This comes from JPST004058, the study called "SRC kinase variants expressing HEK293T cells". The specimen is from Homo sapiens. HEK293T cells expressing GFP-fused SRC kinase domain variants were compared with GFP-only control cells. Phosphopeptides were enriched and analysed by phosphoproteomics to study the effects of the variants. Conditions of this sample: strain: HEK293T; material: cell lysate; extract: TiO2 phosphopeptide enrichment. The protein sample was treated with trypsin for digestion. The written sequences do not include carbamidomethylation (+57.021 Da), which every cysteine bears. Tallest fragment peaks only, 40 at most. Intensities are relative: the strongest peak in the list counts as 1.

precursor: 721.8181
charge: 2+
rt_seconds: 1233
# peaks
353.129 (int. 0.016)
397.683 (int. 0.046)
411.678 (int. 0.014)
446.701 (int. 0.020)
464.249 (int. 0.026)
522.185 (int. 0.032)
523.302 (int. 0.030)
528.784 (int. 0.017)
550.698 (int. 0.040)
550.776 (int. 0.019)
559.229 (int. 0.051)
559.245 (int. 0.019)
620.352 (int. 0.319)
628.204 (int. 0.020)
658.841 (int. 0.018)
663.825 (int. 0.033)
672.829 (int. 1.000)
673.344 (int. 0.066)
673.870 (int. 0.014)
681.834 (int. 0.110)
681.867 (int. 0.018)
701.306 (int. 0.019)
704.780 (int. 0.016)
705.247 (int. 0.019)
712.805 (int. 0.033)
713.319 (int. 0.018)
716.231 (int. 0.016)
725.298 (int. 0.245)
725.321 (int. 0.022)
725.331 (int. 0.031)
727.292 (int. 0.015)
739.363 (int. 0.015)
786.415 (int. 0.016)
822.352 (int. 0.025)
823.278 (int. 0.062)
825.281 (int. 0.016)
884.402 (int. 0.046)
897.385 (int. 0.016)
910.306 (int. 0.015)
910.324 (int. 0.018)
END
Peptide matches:
- [+42.0106]-MDRNPS[+79.9663]PPPPGR 0.90
Modified residues: acetylation on the N-terminus and phosphorylation on S6; Monoisotopic mass: 1441.6173 Da; Precursor mass error: +3.0 ppm; Share of listed intensity explained: 72%; Bonds covered: 3 of 11; From protein: Protein SAAL1 (SAAL1, Q96ER3); Taxon: Homo sapiens; Order not fixed by the main ion series: M1-N4, P5-S6, P8-R12
Marked peaks: 672.829 is parent-H3PO4++, 620.352 is y6, 725.298 is b6-H3PO4, 823.278 is b6, 559.229 is b4, 884.402 is y8, 712.805 is parent-H2O++, 523.302 is y5, 822.352 is b7-H3PO4, 528.784 is y10-H3PO4++, 786.415 is y8-H3PO4, 411.678 is b7-H3PO4++